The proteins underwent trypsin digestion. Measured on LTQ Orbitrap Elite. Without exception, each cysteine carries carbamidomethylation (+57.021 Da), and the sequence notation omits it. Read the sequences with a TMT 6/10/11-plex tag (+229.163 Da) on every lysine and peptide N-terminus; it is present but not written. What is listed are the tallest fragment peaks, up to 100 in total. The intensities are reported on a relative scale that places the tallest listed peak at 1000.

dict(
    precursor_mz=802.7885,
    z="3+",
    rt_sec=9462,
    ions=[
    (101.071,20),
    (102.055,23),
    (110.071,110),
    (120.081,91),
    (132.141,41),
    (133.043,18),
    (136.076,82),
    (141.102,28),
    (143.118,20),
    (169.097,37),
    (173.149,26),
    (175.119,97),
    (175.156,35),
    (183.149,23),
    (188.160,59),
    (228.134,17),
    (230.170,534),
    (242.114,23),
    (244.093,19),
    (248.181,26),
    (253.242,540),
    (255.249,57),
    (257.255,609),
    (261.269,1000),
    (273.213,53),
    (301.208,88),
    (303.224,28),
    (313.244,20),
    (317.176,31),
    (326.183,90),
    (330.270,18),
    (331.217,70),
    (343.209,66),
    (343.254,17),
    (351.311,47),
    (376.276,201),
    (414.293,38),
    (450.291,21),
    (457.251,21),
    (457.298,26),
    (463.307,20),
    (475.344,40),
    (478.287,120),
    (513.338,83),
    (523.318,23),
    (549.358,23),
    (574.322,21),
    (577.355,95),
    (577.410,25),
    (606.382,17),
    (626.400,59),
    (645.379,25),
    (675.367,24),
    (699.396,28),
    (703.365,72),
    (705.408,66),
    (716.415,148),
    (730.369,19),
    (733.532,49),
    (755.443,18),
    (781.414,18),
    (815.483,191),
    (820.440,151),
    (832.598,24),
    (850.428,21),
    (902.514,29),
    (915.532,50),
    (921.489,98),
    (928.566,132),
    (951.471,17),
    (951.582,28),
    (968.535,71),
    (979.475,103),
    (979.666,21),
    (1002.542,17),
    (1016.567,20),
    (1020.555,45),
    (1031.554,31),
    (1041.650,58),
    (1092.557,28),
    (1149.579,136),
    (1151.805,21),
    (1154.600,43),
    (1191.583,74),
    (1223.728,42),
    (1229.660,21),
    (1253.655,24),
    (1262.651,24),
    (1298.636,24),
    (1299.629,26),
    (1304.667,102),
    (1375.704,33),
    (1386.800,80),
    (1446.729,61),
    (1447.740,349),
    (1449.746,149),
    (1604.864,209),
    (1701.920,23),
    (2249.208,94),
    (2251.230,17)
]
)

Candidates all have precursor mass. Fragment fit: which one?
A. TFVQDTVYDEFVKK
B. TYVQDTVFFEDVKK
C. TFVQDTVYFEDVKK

Answer: A, TFVQDTVYDEFVKK. b and y ions that find a matching peak: 15 for A, 5 for B and 13 for C.

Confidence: almost certain
Fragment ions: 230.170 [tag ion]; 376.276 [y1+]; 820.440 [b5+]; 478.287 [b2+]; 921.489 [b6+]; 577.355 [b3+]; 120.081 [F immonium]; 136.076 [Y immonium]; 1386.800 [y7+]; 331.217 [b1+]; 705.408 [b4+]; 733.532 [y2+]; 1020.555 [b7+]; 1223.728 [y6+]; 303.224 [a1+]; 1299.629 [b9+ 13C]; 832.598 [y3+]; 1298.636 [b9+]; 549.358 [a3+]; 1701.920 [y10+]; 102.055 [E immonium]; 450.291 [a2+]; 979.666 [y4+]; 101.071 [Q immonium]; 1002.542 [b7-H2O+]